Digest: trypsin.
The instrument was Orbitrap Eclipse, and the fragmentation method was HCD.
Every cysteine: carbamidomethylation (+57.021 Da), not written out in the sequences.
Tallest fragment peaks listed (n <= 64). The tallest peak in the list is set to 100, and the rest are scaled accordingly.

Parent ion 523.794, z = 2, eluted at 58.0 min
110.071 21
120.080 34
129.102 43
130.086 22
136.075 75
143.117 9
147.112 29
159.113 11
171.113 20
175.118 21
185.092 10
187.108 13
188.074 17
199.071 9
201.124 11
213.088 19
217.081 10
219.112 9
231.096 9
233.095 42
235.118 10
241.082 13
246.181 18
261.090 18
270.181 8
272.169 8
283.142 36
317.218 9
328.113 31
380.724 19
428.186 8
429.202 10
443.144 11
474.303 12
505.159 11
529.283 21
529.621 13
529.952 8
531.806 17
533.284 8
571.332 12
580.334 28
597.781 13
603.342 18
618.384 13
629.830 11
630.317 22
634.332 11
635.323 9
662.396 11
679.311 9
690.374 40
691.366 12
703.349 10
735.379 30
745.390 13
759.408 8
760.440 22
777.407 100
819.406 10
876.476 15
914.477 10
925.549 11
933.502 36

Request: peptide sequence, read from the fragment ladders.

Neutral mass 1045.573 Da (precursor m/z 523.794, 2+).

We read the y series from the C-terminus, starting from water plus a proton (19.018):
y1 175.118: +156.100 = R
y? 474.303: +299.185 = a gap of unknown composition
y? 603.342: +129.039 = E
y? 690.374: +87.032 = S
y? 777.407: +87.033 = S
y? 876.476: +99.069 = V
y? 933.502: +57.026 = G
End of the y ladder to MH+: 113.08 = L/I

The b-ion series, read from the N-terminus, with a start of 1.007 (one proton):
b2 171.113: +170.106 = a gap that could be A + V, or G + L/I
b3 270.181: +99.068 = V

Together the steps give LGVSSE[299.185 Da]R, with each open stretch written as its mass. Mass does not tell L from I, so L stands for either.

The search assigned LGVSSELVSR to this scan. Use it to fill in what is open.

- LVS: calculated 299.185, observed 299.185
Its calculated mass is 1045.577 Da, and the precursor gives 1045.573.

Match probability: 99%
Identified fragments:
  777.407 y7
  690.374 y6
  933.502 y9
  175.118 y1
  171.113 b2
  603.342 y5
  876.476 y8
  474.303 y4
  143.117 a2
  759.408 y7-H2O
  270.181 b3
Further peaks fit a co-eluting peptide: MEEDPDDVPHGHITSLAVK [z=4] - y1 147.112, y2 246.181, b2 261.090, y3 317.218, b4 505.159, y6 618.384, y9 925.549